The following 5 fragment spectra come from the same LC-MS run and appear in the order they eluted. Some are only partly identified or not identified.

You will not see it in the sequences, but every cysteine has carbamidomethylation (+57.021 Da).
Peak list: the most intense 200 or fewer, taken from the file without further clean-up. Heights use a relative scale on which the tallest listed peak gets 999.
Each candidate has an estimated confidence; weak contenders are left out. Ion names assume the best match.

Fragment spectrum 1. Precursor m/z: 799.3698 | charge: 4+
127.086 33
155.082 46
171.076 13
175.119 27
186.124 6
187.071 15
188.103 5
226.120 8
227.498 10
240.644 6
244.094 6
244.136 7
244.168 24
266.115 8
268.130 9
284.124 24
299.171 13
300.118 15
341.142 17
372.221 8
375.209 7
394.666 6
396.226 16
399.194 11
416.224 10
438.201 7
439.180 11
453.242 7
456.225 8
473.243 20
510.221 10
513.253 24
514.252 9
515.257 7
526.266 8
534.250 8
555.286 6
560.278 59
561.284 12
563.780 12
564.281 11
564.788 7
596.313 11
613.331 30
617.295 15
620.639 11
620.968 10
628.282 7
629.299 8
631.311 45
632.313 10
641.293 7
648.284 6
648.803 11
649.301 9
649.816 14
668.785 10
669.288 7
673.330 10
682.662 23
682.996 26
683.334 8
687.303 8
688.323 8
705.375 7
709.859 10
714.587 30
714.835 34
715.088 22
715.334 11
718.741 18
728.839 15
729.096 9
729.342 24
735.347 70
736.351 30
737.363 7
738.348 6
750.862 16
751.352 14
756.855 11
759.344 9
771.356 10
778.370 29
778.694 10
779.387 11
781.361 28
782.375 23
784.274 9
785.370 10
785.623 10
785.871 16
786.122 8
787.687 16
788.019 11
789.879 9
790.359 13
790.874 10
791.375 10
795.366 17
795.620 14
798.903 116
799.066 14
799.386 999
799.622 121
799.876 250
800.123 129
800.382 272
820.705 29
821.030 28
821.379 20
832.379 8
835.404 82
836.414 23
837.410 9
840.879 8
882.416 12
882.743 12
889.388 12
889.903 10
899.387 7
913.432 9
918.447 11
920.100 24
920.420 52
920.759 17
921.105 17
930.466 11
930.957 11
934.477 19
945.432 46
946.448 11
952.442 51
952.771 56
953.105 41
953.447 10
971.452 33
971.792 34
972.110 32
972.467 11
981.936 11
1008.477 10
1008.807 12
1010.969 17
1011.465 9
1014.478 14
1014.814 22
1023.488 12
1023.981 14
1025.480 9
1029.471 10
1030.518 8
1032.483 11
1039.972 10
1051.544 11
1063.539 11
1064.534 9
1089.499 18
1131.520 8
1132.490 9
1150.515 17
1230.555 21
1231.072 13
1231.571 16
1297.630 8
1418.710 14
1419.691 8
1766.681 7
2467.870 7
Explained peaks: 175.119 y1 +R, 416.224 y4 +P[+15.9949]GA, 560.278 y6 +GS, 631.311 y7 +A, 778.370 y8 +F, 835.404 y9 +G, 934.477 y10 +V, 617.295 y13(2+) +P[+15.9949]GE, 1418.710 y15 +GK, 709.859 y15(2+), 155.082 b2 +GP, 284.124 b3 +E, 341.142 b4 +G, 438.201 b5 +P, 1150.515 b12, 668.785 b14(2+) +GE, 399.194 y4-17, 1014.478 y21-17(2+), 266.115 b3-18, 832.379 b9-17, 1132.490 b12-18, 1029.471 b21-17(2+), 127.086 a2, 268.130 internal GPP[+15.9949], 299.171 internal P[+15.9949]GK, 300.118 internal P[+15.9949]GE, 396.226 internal PP[+15.9949]GK, 561.284 y6 isotope, 632.313 y7 isotope, 669.288 b14(2+) isotope, 836.414 y9 isotope, 837.410 y9 2nd isotope
Best match: GPEGPP[+15.9949]GKP[+15.9949]GEDGEP[+15.9949]GRNGKP[+15.9949]GEVGFAGSP[+15.9949]GAR
Probability: 0.35
Other contenders: something else, probability 0.65

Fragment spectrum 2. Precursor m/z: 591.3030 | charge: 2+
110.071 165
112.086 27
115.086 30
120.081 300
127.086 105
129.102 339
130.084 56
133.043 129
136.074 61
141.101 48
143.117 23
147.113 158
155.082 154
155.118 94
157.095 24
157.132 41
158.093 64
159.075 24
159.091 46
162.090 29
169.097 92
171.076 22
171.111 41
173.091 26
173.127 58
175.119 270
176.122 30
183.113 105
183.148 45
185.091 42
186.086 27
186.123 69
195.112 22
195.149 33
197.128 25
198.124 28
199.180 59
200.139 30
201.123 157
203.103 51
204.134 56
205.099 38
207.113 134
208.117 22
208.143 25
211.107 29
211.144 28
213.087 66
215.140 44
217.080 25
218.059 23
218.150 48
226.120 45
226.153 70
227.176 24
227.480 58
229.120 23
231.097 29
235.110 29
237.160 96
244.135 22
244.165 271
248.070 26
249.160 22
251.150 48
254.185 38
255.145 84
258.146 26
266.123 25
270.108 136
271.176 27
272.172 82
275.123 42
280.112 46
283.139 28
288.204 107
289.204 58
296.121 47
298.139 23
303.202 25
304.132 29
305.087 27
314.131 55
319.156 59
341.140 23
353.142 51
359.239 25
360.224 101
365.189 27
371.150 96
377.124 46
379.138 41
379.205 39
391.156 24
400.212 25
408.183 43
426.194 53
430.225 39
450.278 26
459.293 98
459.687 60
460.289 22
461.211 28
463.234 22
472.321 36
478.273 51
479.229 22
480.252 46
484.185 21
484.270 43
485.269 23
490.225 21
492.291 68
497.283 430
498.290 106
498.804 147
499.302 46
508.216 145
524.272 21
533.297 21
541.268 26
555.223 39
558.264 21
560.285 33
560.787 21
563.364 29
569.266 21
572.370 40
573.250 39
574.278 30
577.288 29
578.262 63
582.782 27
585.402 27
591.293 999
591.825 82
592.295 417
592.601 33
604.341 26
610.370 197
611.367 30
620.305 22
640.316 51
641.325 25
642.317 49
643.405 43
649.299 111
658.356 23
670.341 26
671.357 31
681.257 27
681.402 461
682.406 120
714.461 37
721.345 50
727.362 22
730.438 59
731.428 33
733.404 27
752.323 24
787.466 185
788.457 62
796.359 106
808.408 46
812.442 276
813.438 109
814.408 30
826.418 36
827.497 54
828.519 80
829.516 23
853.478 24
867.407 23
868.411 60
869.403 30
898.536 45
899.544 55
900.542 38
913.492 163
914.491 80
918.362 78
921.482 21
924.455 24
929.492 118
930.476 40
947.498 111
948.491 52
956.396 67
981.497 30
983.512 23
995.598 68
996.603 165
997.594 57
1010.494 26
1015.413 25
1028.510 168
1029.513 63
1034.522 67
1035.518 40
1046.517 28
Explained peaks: 147.113 y1 +K, 303.202 y3 +GV, 360.224 y4 +G, 459.293 y5 +V, 572.370 y6 +I, 643.405 y7 +A, 730.438 y8 +S, 787.466 y9 +G, 947.498 y10 +C, 1034.522 y11 +S, 235.110 b2 +FS, 129.102 y1-18, 130.084 y1-17, 929.492 y10-18, 930.476 y10-17, 377.124 b3-18, 207.113 a2, 582.782 p-17(2+), 120.081 Imm-F, 133.043 Imm-C(cam), 208.117 a2 isotope, 1035.518 y11 isotope
Best match: FSCGSAIVGGVK
Probability: 0.98
Calculated monoisotopic mass: 1180.5910 Da
Error: +0.3 ppm
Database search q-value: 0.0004
From protein: KRT4 protein (KRT4, A4IFP2)
Residues: 15-26
Order not shown by the fragments: G10-V11

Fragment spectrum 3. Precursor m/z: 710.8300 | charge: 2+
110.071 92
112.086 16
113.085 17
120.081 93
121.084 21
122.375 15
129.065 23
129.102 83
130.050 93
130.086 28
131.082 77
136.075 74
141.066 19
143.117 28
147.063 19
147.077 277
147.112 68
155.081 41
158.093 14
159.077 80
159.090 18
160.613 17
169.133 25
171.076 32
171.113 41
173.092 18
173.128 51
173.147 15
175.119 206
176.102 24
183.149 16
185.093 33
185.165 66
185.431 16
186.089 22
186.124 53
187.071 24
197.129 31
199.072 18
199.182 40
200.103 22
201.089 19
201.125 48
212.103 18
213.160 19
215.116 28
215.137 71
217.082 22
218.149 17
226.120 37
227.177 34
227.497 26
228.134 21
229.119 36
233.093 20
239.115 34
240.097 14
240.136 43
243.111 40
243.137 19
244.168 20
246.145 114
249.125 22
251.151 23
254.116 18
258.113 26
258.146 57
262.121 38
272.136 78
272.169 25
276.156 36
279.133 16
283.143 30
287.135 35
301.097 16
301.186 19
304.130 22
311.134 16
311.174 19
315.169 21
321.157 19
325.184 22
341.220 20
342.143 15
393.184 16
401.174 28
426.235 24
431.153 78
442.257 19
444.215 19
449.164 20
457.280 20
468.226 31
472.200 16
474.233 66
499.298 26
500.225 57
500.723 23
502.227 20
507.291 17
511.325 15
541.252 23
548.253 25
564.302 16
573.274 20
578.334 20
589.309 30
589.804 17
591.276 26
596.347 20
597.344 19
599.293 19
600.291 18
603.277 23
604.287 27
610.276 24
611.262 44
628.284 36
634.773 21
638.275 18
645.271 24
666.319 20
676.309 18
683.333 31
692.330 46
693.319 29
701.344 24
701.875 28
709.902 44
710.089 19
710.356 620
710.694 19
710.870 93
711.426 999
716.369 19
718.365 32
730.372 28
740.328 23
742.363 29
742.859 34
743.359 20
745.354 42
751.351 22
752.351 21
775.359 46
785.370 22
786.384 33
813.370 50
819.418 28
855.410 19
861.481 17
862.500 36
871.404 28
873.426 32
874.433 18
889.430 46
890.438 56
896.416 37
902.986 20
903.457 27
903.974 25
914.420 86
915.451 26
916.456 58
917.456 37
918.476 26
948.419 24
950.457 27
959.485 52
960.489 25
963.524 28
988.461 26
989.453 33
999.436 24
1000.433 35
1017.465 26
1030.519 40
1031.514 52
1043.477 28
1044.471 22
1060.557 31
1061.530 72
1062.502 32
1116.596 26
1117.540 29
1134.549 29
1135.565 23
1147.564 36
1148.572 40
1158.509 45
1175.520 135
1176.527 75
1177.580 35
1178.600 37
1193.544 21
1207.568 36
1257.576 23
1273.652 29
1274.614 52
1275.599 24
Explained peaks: 147.077 y1 +Q, 246.145 y2 +V, 745.354 y6, 873.426 y7 +Q, 1134.549 y9 +NF, 159.077 b2 +SA, 287.135 b3 +Q, 401.174 b4 +N, 548.253 b5 +F, 676.309 b6 +Q, 813.370 b7 +H, 914.420 b8 +T, 1175.520 b10 +FN, 1274.614 b11 +V, 129.065 y1-18, 130.050 y1-17, 228.134 y2-18, 229.119 y2-17, 591.276 y5-17, 855.410 y7-18, 502.227 y8-17(2+), 141.066 b2-18, 896.416 b8-18, 1043.477 b9-18, 1158.509 b10-17, 1257.576 b11-17, 131.082 a2, 785.370 a7, 500.225 internal HTFN, 110.071 Imm-H, 120.081 Imm-F, 121.084 Imm-F isotope, 874.433 y7 isotope, 1044.471 b9-18 isotope, 1176.527 b10 isotope
Best match: SAQNFQHTFNVQ
Probability: 0.99
Calculated monoisotopic mass: 1419.6531 Da
Error: -5.4 ppm
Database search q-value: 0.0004
From protein: Alpha-2-macroglobulin like 1 (A2ML1, F1MB32)
Residues: 1272-1283
Order not shown by the fragments: S1-A2, F9-N10

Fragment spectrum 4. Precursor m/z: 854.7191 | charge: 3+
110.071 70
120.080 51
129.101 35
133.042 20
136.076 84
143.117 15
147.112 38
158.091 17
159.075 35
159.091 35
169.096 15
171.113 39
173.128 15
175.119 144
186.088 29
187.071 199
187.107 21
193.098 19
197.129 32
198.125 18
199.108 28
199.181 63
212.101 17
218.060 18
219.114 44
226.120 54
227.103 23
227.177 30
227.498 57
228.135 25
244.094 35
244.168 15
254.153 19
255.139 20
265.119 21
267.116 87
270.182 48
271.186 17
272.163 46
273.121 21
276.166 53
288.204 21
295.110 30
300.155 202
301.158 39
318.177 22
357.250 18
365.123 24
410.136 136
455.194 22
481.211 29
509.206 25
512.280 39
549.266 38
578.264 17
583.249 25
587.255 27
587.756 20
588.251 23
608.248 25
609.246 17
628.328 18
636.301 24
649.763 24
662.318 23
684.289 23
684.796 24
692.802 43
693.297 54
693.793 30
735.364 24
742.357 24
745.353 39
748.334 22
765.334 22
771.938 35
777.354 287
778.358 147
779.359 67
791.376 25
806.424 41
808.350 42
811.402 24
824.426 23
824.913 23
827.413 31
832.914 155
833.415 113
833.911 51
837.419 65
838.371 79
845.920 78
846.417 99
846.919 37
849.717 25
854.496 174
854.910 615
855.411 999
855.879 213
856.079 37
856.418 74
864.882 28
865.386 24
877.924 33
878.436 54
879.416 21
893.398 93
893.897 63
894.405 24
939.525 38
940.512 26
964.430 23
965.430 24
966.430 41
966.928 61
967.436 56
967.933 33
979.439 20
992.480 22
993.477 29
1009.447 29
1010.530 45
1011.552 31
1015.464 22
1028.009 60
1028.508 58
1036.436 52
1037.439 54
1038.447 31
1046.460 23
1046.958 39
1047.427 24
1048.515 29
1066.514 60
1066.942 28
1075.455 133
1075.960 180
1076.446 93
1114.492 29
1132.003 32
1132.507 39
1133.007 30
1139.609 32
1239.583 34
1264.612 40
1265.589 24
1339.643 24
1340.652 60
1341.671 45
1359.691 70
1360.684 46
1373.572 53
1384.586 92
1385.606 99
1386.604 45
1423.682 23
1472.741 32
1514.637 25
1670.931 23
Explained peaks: 175.119 y1 +R, 276.166 y2 +T, 979.439 y9, 1036.436 y10 +G, 587.255 y11(2+) +H, 1385.606 y13 +PN[+0.9840], 693.297 y13(2+), 1514.637 y14 +E, 808.350 y15(2+) +T, 864.882 y16(2+) +L, 966.928 y18(2+) +FG, 1046.958 y19(2+) +C, 1075.455 y20(2+) +G, 1132.003 y21(2+) +L, 187.071 b2 +GE, 300.155 b3 +L, 777.354 b7, 1048.515 b10 +GLT, 893.398 b17(2+), 158.091 y1-17, 481.211 y9-18(2+), 684.289 y13-18(2+), 1066.942 y20-17(2+), 159.075 a2, 272.163 a3, 110.071 Imm-H, 120.080 Imm-F, 133.042 Imm-C(cam), 301.158 b3 isotope, 587.756 y11(2+) isotope, 684.796 y13-18(2+) isotope, 693.793 y13(2+) isotope, 778.358 b7 isotope, 779.359 b7 2nd isotope, 865.386 y16(2+) isotope, 893.897 b17(2+) isotope, 894.405 b17(2+) 2nd isotope, 967.436 y18(2+) isotope, 967.933 y18(2+) 2nd isotope, 1037.439 y10 isotope, 1038.447 y10 2nd isotope, 1075.960 y20(2+) isotope, 1132.507 y21(2+) isotope, 1133.007 y21(2+) 2nd isotope, 1386.604 y13 isotope
Best match: GELLGCFGLTEPN[+0.9840]HGSDPSGMETR
Probability: 0.70
Other contenders: something else, probability 0.30

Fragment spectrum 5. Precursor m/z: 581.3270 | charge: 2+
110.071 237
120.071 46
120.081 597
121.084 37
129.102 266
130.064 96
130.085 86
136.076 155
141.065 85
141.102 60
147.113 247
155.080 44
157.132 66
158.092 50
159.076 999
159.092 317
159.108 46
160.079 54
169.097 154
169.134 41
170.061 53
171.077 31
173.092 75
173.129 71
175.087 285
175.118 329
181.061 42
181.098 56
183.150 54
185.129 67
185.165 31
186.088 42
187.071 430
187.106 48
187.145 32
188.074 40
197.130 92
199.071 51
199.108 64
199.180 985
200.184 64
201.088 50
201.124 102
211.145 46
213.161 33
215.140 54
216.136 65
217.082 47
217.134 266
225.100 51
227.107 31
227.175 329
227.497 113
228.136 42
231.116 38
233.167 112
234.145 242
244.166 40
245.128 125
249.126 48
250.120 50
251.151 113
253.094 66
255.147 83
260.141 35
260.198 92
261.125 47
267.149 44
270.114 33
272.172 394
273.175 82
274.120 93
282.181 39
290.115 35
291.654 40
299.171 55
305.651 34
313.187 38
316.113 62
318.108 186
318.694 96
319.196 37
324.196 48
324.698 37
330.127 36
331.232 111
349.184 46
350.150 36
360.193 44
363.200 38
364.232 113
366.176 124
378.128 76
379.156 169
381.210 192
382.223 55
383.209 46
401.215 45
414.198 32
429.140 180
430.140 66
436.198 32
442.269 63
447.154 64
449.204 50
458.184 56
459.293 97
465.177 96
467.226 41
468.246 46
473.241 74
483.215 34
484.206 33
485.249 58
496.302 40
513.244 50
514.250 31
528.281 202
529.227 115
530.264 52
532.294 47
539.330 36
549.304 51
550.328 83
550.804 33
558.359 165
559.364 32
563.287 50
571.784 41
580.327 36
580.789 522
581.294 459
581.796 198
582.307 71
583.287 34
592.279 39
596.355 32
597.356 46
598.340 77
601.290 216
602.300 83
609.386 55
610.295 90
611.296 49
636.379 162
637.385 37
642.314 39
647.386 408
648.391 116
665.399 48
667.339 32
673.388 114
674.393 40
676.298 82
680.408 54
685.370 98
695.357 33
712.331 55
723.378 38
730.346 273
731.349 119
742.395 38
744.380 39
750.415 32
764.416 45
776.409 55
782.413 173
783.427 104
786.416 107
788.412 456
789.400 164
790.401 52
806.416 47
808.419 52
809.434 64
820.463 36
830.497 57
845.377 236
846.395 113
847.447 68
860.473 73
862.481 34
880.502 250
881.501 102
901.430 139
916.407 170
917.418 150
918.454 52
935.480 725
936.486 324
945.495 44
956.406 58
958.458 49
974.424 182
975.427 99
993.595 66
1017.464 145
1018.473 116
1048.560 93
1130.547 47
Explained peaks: 147.113 y1 +K, 260.198 y2 +L, 331.232 y3 +A, 459.293 y4 +Q, 558.359 y5 +V, 673.388 y6 +D, 788.412 y7 +N[+0.9840], 935.480 y8 +F, 468.246 y8(2+), 1048.560 y9 +L, 227.175 b2 +LL, 129.102 y1-18, 130.085 y1-17, 442.269 y4-17, 918.454 y8-17, 199.180 a2, 299.171 internal VQA, 313.187 internal QAL, 330.127 internal N[+0.9840]DV, 378.128 internal FN[+0.9840]D, 414.198 internal DVQA, 458.184 internal N[+0.9840]DVQ, 120.081 Imm-F, 121.084 Imm-F isotope, 200.184 a2 isotope, 559.364 y5 isotope, 674.393 y6 isotope, 936.486 y8 isotope
Best match: LLFN[+0.9840]DVQALK
Probability: 0.99
Calculated monoisotopic mass: 1160.6441 Da
Error: -4.0 ppm
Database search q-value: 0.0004
From protein: Plectin (PLEC, A0A3Q1MRS3)
Residues: 605-614
Order not shown by the fragments: none

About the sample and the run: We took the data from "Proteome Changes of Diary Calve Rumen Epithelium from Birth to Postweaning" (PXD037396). Species: Bos taurus. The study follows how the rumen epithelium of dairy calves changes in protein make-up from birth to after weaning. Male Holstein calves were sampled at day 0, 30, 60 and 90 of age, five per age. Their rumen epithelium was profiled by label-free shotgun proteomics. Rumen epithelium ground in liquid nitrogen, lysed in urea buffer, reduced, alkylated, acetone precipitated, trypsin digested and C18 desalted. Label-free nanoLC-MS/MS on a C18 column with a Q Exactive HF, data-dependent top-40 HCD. Sample conditions: strain: Holstein; material: rumen epithelium. The digest was prepared with trypsin. Data were collected with HCD fragmentation on Q Exactive HF.